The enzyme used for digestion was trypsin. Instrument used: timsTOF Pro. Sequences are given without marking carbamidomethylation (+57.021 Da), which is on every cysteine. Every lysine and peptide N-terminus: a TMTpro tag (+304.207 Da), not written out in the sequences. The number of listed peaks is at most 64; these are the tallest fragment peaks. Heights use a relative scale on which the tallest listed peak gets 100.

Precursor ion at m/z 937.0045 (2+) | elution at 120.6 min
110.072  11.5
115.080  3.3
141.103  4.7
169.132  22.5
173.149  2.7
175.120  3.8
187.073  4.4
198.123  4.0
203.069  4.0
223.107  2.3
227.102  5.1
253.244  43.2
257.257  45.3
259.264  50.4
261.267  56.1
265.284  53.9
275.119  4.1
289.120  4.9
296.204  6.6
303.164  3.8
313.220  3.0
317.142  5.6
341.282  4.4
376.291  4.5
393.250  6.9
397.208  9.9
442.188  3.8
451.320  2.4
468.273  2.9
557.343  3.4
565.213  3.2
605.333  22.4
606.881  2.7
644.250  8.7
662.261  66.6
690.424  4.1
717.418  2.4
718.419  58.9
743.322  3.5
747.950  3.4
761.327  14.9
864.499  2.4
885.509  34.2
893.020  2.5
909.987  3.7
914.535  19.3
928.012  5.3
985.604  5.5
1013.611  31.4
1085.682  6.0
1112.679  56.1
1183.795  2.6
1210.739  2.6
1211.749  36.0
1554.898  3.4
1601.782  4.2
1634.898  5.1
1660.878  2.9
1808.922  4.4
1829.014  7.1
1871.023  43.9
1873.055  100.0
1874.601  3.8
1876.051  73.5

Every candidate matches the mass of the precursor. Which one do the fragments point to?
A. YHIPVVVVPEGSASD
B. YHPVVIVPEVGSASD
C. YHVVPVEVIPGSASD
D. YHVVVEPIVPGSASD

Answer: A

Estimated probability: 99%
Fragment ions:
mz,ion
565.213,y6
662.261,y7
761.327,y8
468.273,b1
605.333,b2
718.419,b3
914.535,b5
1013.611,b6
1112.679,b7
1211.749,b8
747.950,b11(2+)
203.069,y2-H2O
644.250,y7-H2O
743.322,y8-H2O
1634.898,b13-H2O
690.424,a3
928.012,parent-H2O(2+)
110.072,immonium H